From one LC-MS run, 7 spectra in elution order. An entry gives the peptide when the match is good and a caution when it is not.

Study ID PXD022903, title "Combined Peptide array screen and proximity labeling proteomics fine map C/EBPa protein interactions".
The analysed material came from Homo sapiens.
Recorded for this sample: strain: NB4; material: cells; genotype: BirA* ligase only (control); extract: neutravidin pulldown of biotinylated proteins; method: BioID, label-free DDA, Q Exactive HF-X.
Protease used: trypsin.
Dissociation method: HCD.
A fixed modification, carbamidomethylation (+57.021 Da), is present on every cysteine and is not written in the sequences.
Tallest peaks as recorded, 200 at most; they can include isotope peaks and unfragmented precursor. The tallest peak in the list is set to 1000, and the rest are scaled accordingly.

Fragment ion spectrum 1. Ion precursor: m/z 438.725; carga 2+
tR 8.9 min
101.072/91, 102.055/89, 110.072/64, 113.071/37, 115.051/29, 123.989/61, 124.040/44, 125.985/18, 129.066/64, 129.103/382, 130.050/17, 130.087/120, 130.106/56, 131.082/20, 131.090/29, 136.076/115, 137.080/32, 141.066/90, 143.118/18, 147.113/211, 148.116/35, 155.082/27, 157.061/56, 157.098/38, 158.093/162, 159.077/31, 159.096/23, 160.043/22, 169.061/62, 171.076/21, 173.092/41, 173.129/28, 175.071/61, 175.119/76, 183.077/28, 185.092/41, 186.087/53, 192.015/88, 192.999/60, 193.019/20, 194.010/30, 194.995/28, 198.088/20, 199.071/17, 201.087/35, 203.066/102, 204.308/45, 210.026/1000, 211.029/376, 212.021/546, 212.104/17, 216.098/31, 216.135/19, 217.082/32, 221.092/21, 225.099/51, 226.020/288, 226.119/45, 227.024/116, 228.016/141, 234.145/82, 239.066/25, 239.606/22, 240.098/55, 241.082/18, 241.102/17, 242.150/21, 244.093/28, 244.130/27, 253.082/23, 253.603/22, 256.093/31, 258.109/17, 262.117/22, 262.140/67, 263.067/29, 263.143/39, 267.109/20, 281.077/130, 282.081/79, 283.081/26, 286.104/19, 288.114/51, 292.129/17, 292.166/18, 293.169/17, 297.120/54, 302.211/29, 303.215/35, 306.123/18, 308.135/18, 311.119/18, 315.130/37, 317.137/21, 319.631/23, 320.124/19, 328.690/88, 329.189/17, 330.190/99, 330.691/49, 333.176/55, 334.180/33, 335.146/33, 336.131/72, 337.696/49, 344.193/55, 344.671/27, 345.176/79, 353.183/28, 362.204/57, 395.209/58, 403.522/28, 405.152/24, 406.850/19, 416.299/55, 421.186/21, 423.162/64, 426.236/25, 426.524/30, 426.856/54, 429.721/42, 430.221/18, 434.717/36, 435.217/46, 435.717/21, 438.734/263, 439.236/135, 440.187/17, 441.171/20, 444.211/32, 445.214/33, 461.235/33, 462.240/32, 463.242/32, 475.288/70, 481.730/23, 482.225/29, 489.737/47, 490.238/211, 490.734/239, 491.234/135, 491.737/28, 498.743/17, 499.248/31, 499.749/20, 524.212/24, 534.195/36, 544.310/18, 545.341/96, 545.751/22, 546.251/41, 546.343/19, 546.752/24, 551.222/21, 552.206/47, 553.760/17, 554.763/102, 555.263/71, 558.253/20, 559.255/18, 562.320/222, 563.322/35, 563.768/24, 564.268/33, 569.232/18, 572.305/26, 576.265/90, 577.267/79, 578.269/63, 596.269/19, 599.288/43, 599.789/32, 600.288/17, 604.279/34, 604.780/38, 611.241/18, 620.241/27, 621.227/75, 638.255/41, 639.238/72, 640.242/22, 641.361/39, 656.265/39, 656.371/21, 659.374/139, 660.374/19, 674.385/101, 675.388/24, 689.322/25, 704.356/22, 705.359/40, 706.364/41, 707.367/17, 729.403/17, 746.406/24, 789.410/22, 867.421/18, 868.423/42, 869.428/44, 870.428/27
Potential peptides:
- SEANLQSK, 90%
PTMs: none
Elemental formula: C35H61N11O15
Cleavages seen: 6 of 7
Protein match: P2Y purinoceptor 1 (P2RY1, P47900)
Protein's organism: Homo sapiens
Annotated peaks: 101.072 [immonium Q] | 102.055 [immonium E] | 129.103 [y1-H2O] | 130.087 [y1-NH3] | 130.106 [y1-H2O 13C] | 131.090 [y1-NH3 13C] | 147.113 [y1] | 148.116 [y1 13C] | 199.071 [b2-H2O] | 216.135 [y2-H2O] | 217.082 [b2] | 234.145 [y2] | 344.193 [y3-H2O] | 345.176 [y3-NH3] | 362.204 [y3] | 395.209 [y7++] | 429.721 [p-H2O++] | 430.221 [p-H2O++ 13C] | 475.288 [y4] | 572.305 [y5-NH3] | 789.410 [y7]
Looks chimeric with: NAEQYKDQADK, 3+, precursor 437.21. Ions: 186.087 [b2] | 262.140 [y2] | 315.130 [b3] | 333.176 [y3] | 461.235 [y4] | 576.265 [y5] | 704.356 [y6] | 867.421 [y7]

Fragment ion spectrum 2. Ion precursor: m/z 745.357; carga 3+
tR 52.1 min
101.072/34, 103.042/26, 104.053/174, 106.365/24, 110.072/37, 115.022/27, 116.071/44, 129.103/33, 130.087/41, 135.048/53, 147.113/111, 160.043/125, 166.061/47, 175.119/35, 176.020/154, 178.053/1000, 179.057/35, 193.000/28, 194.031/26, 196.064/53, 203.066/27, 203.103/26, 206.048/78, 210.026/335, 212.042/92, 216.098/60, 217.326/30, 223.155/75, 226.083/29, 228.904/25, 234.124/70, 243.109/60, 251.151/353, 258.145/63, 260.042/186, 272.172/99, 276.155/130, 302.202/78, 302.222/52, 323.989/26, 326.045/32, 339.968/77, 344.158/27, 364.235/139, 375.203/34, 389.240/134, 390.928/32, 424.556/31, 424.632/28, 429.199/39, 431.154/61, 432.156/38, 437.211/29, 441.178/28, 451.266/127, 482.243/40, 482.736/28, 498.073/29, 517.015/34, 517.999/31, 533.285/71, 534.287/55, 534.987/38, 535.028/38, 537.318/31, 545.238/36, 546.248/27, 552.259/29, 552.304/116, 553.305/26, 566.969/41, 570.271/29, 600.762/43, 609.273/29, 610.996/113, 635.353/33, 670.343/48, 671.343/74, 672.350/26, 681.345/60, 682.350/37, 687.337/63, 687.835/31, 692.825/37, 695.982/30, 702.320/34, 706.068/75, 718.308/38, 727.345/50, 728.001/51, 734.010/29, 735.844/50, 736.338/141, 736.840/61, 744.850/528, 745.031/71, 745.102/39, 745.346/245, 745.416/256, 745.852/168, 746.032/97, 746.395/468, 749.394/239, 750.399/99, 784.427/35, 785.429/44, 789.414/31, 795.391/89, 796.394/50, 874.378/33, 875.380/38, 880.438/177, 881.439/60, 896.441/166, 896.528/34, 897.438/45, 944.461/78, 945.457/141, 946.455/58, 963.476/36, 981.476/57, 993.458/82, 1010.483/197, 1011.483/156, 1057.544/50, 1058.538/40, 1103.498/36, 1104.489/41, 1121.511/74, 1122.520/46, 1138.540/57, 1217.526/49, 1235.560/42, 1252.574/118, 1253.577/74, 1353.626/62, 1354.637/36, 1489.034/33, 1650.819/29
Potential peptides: no peptide assigned

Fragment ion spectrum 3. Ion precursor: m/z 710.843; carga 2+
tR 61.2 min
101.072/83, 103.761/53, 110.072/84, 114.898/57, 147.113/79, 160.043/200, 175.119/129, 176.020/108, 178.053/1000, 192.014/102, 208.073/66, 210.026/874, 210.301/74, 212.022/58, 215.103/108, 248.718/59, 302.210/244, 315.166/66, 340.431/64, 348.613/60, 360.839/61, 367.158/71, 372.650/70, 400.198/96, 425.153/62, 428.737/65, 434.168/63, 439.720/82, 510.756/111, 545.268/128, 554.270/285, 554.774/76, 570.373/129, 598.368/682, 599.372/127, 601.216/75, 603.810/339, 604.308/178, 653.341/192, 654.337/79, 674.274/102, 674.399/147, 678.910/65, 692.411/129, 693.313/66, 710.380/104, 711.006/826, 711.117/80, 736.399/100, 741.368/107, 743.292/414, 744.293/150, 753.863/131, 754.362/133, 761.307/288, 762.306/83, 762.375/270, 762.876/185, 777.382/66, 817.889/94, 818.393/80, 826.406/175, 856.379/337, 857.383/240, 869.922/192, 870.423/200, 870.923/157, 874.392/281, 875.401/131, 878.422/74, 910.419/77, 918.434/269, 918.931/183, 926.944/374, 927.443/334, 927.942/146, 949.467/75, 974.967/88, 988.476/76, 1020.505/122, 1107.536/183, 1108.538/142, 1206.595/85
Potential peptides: unidentified

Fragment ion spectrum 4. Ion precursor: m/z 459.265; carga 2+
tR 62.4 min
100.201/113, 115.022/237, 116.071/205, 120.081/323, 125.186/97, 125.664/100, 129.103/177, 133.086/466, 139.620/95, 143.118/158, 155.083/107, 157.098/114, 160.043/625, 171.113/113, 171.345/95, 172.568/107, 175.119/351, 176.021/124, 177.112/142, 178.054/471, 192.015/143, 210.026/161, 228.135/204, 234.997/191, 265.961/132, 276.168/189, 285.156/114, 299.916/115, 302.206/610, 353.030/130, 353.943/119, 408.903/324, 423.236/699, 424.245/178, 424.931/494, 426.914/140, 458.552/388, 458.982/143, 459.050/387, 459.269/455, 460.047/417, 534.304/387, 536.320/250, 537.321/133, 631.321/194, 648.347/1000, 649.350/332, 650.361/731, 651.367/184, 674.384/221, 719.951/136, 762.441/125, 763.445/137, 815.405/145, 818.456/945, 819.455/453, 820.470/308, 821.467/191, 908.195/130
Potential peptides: not identified

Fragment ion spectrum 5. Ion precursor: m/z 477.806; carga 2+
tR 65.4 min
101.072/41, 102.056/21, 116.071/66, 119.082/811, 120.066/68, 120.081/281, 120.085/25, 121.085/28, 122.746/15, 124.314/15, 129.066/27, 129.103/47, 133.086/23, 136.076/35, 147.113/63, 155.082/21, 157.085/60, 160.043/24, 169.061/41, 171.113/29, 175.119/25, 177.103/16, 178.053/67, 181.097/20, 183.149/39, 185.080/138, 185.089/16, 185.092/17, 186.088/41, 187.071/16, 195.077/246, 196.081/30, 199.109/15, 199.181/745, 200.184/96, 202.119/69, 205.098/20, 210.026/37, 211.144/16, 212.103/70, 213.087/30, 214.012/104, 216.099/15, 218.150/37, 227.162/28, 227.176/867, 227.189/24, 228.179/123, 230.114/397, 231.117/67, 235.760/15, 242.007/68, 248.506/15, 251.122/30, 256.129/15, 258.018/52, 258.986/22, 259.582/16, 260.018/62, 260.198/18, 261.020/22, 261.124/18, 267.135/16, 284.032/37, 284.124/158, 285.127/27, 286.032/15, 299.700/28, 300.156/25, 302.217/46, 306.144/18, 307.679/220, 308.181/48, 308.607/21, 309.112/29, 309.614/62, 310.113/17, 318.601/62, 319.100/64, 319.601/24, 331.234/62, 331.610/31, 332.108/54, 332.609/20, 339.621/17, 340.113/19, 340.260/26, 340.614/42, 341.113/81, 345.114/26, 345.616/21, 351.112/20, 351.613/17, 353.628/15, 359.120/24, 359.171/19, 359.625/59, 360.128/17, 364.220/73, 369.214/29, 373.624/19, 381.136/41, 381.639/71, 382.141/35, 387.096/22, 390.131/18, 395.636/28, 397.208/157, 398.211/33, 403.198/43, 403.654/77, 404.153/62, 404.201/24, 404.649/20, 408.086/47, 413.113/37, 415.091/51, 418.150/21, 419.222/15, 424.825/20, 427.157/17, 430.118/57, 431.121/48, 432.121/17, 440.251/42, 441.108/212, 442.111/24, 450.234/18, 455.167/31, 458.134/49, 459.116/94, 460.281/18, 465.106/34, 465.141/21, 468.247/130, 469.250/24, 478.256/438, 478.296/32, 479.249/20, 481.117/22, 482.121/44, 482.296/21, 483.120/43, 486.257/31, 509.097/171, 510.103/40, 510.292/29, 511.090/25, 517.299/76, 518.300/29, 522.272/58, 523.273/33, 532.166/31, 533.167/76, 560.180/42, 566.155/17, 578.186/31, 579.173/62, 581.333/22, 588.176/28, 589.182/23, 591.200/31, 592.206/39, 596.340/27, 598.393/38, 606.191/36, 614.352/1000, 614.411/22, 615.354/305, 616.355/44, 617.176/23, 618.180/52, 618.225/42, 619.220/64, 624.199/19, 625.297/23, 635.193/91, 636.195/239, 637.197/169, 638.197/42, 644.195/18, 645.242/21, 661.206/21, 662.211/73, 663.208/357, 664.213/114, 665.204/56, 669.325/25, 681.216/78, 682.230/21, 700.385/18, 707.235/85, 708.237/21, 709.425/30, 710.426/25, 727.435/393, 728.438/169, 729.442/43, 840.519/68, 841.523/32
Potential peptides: unassigned

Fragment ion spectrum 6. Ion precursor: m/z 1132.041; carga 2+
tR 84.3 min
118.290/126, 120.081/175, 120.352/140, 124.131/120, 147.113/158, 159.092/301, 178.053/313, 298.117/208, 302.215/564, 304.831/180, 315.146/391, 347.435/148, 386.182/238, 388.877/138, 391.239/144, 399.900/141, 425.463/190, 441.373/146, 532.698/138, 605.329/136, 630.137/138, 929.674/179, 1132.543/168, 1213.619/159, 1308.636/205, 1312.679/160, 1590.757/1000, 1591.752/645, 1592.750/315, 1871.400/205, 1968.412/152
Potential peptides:
- WQASSLPADDLCTENAIMLK, 90%
PTMs: only the fixed ones
Elemental formula: C97H155N25O33S2
Cleavages seen: 5 of 19
Protein match: Cytoplasmic dynein 1 heavy chain 1 (DYNC1H1, Q14204)
Protein's organism: Homo sapiens
Annotated peaks: 147.113 [y1] | 159.092 [immonium W] | 298.117 [b2-NH3] | 315.146 [b2] | 386.182 [b3] | 391.239 [y3] | 1590.757 [y14] | 1591.752 [y14 13C] | 1592.750 [y14 13C2]

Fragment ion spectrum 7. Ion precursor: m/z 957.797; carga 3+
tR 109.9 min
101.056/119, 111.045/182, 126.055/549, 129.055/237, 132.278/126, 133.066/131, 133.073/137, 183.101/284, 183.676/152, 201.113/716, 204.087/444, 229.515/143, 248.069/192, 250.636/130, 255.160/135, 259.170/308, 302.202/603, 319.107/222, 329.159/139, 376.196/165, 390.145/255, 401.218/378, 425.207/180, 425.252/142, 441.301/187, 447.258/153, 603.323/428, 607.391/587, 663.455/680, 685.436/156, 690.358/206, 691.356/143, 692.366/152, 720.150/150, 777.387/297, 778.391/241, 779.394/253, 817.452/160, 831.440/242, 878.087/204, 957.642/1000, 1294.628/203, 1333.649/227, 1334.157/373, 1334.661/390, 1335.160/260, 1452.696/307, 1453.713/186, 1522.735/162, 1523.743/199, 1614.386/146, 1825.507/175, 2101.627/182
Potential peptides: unassigned